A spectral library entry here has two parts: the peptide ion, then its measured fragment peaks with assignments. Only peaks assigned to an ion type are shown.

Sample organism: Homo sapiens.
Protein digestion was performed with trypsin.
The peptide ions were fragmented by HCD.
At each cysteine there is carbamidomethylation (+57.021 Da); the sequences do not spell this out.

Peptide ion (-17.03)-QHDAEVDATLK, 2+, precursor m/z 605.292
[221.104,72] "a2"
[249.098,100] "b2"
[260.197,22] "y2"
[361.243,13] "y3"
[364.125,93] "b3"
[407.167,10] "a4"
[432.283,23] "y4"
[435.162,38] "b4"
[536.209,7] "a5"
[547.309,21] "y5"
[564.206,58] "b5"
[596.289,10] "p-H2O^2"
[646.378,20] "y6"
[663.268,19] "b6"
[775.415,28] "y7"
[778.299,25] "b7"
[846.462,31] "y8"
[849.339,15] "b8"
[932.371,19] "b9-H2O"
[943.476,8] "y9-H2O"
[961.485,50] "y9"
ID confidence: very high

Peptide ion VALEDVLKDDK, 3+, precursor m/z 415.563
[262.140,100] "y2"
[505.265,67] "y4"
[618.347,56] "y5"
[832.448,61] "y7"
[961.466,67] "y8"
ID confidence: very high

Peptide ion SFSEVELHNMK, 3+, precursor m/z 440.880
[201.124,6] "internal EV-CO"
[207.113,100] "a2"
[211.108,1] "internal EV-H2O"
[217.082,36] "internal SE"
[229.117,6] "internal EV"
[235.107,8] "b2"
[251.149,3] "internal LH"
[252.109,5] "internal HN"
[278.154,3] "y2"
[298.139,1] "internal SEV-H2O"
[316.151,5] "internal SEV"
[321.673,2] "y5^2"
[362.182,2] "internal ELH-H2O"
[365.193,2] "internal LHN"
[375.170,3] "y3-NH3"
[377.189,4] "y6-H2O^2"
[380.193,4] "internal ELH"
[386.197,2] "y6^2"
[392.195,12] "y3"
[435.727,10] "y7^2"
[479.262,2] "internal VELH"
[491.241,5] "y8-H2O^2"
[494.232,4] "internal ELHN"
[511.246,2] "y4-H2O"
[512.230,2] "y4-NH3"
[529.256,15] "y4"
[543.766,6] "y9^2"
[642.339,17] "y5"
[753.367,5] "y6-H2O"
[771.384,22] "y6"
[852.445,1] "y7-H2O"
[853.432,1] "y7-NH3"
[870.451,17] "y7"
ID confidence: very high

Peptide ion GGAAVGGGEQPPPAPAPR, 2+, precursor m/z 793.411
[229.130,9] "a4"
[257.125,41] "b4"
[328.198,14] "a5"
[356.194,9] "b5"
[440.264,14] "y4"
[608.358,6] "y6"
[705.402,19] "y7"
[766.361,10] "b10-H2O"
[802.460,100] "y8"
[930.521,13] "y9"
[1116.580,9] "y11"
[1173.604,15] "y12"
[1174.602,16] "y12 M+1"
[1230.628,66] "y13"
[1329.673,8] "y14"
ID confidence: very high